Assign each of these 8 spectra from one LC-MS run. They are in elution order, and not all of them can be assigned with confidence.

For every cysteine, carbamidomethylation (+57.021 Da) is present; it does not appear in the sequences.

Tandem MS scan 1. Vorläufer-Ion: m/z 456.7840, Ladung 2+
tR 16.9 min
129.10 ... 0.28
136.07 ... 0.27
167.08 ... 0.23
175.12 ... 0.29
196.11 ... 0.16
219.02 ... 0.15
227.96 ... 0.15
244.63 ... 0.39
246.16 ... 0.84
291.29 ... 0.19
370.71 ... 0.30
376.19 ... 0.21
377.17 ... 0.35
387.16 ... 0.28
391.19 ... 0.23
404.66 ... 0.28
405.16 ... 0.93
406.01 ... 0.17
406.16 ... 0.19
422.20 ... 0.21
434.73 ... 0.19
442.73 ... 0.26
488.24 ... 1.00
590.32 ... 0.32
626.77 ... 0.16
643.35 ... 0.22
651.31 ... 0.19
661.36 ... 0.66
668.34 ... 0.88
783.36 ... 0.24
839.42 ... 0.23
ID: unassigned

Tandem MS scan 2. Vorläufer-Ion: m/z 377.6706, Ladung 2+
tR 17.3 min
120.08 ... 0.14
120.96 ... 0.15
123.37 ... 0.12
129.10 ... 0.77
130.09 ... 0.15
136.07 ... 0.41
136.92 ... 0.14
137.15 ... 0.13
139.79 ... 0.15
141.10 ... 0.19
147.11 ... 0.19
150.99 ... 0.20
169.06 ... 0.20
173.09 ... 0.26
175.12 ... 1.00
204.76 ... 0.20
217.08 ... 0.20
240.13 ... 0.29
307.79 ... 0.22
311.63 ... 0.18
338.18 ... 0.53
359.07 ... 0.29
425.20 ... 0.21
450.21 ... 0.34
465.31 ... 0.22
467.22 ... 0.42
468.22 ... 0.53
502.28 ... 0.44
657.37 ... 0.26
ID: unassigned

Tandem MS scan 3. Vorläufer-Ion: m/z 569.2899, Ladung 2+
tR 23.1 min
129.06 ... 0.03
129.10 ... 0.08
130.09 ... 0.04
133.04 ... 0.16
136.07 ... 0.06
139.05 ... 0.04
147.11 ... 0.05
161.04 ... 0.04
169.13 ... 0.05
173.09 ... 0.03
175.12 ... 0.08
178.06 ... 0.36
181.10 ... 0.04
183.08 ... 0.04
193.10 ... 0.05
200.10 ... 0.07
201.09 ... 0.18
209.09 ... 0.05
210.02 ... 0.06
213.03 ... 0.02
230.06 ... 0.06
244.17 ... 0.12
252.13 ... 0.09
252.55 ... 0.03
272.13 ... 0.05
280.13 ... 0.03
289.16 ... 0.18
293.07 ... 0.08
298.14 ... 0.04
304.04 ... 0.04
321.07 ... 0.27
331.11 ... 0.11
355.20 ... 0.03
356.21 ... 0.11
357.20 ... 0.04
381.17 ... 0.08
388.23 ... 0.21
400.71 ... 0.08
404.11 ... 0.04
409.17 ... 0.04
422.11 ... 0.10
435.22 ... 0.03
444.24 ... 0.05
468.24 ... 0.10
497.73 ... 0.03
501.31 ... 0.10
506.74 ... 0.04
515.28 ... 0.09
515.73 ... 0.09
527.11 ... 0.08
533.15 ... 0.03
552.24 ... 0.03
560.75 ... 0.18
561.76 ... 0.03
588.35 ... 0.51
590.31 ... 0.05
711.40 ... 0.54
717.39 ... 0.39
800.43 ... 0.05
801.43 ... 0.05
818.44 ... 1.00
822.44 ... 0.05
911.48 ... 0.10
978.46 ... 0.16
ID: EPAEPVAAEPK [probable, 90%]
Monoisotopic mass: 1136.5714 Da; Bonds covered: 7 of 10; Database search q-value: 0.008; Residues whose order the peaks leave open: E1-P2, P5-V6, A8-E9
Identified fragments: 129.10 is y_1-H2O+, 130.09 is y_1-NH3+, 147.11 is y_1+, 209.09 is b_2-H2O+, 244.17 is y_2+, 280.13 is b_3-H2O+, 298.14 is b_3+, 355.20 is y_3-H2O+, 356.21 is y_7++, 409.17 is b_4-H2O+, 444.24 is y_4+, 515.28 is y_5+, 711.40 is y_7+, 822.44 is y_8-H2O+, 911.48 is y_9+
Likely interfering peptide: CCTESLVNR (2+), giving 175.12 is y_1+, 289.16 is y_2+, 321.07 is b_2+, 388.23 is y_3+, 422.11 is b_3+, 501.31 is y_4+, 588.35 is y_5+, 717.39 is y_6+, 818.44 is y_7+, 978.46 is y_8+

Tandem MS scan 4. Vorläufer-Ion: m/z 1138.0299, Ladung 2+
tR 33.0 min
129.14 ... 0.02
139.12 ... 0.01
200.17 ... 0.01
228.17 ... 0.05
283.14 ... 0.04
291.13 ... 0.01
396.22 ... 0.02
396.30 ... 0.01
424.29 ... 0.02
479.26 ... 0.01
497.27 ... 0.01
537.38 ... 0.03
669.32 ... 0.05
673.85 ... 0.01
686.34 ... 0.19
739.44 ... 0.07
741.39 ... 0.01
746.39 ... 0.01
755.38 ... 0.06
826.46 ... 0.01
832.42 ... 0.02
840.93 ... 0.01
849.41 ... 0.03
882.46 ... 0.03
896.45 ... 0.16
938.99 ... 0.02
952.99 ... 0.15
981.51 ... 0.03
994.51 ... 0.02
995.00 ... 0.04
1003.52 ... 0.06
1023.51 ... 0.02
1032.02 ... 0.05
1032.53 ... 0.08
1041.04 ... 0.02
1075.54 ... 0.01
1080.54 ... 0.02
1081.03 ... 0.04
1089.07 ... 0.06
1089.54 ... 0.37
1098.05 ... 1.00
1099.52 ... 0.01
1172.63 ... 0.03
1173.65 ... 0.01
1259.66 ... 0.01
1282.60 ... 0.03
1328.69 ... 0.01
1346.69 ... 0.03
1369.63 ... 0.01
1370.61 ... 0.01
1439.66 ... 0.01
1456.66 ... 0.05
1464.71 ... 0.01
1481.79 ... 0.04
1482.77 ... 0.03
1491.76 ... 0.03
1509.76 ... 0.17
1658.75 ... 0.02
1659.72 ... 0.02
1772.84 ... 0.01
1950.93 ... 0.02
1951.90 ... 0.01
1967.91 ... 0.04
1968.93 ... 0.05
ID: no peptide assigned

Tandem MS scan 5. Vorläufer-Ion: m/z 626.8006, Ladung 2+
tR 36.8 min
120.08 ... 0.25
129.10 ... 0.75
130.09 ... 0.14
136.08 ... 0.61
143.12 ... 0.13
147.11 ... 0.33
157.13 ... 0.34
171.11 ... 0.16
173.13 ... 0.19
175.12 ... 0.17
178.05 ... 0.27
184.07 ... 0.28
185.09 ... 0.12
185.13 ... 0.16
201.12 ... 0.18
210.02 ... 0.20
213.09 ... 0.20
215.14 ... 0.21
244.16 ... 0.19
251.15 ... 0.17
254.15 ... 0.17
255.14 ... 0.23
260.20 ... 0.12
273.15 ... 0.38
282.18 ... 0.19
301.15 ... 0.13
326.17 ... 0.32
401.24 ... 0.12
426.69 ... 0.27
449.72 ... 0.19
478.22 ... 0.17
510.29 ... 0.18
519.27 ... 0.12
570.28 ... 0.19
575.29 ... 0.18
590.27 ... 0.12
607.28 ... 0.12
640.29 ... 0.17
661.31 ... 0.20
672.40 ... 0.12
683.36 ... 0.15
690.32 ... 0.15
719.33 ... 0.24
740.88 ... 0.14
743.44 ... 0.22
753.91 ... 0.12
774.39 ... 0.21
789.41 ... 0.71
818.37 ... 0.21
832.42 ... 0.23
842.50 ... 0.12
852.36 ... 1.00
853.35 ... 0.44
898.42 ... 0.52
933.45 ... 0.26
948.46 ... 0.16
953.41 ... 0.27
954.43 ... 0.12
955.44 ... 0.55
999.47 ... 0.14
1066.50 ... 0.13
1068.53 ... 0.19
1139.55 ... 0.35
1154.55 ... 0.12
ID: VSLTPDFSACR [favoured, 75%]
Identified fragments: 120.08 is Imm-F, 175.12 is y_1+, 282.18 is b_3-H2O+, 401.24 is b_4+, 426.69 is y_7++, 640.29 is y_5+, 852.36 is y_7+, 953.41 is y_8+, 1066.50 is y_9+

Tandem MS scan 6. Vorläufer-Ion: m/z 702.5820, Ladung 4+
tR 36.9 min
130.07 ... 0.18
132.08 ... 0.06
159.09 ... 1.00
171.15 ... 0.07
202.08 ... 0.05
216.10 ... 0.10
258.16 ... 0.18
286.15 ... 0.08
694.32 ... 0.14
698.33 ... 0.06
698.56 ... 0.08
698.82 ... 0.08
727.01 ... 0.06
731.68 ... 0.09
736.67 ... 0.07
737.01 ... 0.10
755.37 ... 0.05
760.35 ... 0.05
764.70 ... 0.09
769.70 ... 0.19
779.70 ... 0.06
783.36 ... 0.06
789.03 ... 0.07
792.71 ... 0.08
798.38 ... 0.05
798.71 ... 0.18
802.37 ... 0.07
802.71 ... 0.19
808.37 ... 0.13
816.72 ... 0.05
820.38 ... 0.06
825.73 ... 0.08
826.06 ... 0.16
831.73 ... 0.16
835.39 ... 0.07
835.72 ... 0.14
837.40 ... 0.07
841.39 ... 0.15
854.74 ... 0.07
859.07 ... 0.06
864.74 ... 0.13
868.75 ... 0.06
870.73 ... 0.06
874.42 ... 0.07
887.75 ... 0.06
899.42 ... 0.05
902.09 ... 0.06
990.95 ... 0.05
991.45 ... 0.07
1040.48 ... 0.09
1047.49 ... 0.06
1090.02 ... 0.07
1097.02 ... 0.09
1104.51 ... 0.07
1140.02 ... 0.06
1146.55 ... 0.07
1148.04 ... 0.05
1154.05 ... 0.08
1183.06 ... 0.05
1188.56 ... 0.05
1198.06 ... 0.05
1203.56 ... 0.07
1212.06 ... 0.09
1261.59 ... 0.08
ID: unidentified

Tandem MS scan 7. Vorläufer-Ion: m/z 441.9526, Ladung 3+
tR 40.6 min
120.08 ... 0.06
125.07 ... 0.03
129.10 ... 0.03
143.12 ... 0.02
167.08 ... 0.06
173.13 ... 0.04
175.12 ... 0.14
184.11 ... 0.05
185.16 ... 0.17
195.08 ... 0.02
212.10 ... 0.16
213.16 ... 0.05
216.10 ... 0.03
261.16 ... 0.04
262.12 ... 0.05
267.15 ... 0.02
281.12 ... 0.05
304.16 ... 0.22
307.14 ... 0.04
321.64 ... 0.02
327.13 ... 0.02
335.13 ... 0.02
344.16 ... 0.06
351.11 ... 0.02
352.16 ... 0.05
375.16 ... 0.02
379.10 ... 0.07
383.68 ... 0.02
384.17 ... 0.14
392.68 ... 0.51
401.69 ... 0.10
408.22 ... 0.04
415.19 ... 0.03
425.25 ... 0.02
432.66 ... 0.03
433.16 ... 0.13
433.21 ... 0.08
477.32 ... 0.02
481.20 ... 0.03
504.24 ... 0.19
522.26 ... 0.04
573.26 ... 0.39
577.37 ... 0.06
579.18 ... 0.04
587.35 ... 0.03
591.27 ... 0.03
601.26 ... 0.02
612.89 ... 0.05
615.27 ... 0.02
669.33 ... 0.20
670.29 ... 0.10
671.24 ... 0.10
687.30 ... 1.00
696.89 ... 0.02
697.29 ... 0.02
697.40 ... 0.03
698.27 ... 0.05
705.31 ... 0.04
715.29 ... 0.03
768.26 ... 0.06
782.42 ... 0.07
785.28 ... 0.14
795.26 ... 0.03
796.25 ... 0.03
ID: unidentified

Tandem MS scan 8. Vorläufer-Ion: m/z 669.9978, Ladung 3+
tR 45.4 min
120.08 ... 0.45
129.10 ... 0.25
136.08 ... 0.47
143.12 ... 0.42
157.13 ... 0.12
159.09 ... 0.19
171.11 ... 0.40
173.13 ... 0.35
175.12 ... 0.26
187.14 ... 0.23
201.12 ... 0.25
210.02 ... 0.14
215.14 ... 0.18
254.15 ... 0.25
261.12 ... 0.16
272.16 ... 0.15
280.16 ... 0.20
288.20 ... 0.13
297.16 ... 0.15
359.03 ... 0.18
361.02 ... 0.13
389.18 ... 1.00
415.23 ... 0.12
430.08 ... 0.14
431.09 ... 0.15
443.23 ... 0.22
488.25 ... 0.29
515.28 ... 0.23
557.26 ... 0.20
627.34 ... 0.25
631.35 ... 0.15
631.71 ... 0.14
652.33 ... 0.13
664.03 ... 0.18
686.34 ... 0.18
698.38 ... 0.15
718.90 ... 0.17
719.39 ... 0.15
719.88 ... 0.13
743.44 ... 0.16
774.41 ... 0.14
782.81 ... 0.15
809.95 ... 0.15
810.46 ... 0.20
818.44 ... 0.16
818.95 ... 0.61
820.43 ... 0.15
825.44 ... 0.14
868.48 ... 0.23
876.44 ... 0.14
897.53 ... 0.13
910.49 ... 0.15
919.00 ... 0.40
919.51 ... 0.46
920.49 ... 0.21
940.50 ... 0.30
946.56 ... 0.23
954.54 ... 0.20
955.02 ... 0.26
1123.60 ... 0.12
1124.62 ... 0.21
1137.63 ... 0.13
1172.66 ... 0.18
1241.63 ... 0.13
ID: not identified

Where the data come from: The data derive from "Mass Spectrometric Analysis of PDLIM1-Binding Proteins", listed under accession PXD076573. The sample was obtained from Homo sapiens. Cells were lysed in IP buffer with protease inhibitors, immunoprecipitated overnight with antibody or control IgG, and captured on protein A/G magnetic beads. Eluates were separated by SDS-PAGE and analysed by LC-MS/MS on an Orbitrap. Sample details: strain: HTR8/SVneo; material: cell lysate; extract: immunoprecipitation (protein A/G beads), SDS-PAGE. The peptides come from proteins digested with trypsin. Data were collected with HCD fragmentation on LTQ Orbitrap Elite.